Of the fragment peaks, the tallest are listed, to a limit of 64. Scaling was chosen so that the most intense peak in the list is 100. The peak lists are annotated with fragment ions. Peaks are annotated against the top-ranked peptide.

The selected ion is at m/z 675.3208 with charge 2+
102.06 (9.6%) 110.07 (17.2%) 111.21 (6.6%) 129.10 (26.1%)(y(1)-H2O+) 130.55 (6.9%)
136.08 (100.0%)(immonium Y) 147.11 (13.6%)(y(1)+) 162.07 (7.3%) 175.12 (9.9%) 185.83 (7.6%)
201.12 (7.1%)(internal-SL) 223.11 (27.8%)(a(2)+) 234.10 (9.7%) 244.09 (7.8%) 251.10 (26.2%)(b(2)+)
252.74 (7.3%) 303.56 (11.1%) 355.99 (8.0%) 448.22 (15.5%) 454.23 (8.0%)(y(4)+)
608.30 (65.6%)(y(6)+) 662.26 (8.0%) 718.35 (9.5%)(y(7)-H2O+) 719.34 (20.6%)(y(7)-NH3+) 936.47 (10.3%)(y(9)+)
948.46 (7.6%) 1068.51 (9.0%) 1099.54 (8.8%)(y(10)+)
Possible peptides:
1. YSYSLQPGGSYK: strong
Theoretical neutral mass: 1348.6299 Da | Error: -2.1 ppm | Intensity explained: 68% | Backbone bonds with an ion: 5 of 11 | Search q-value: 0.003 | Source protein: Alanine--tRNA ligase (AARS2, F1MKA6) | Measured neutral mass: 1348.627 Da

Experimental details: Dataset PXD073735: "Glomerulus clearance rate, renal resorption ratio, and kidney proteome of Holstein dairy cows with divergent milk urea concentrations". The origin of the sample is Bos taurus. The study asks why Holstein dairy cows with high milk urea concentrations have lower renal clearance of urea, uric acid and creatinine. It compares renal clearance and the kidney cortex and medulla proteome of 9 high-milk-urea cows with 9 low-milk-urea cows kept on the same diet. The sample: strain: German Holstein; material: kidney cortex and medulla; medium: total mixed ration, 15% crude protein. The protease used was trypsin. Acquisition was done on Q Exactive HF.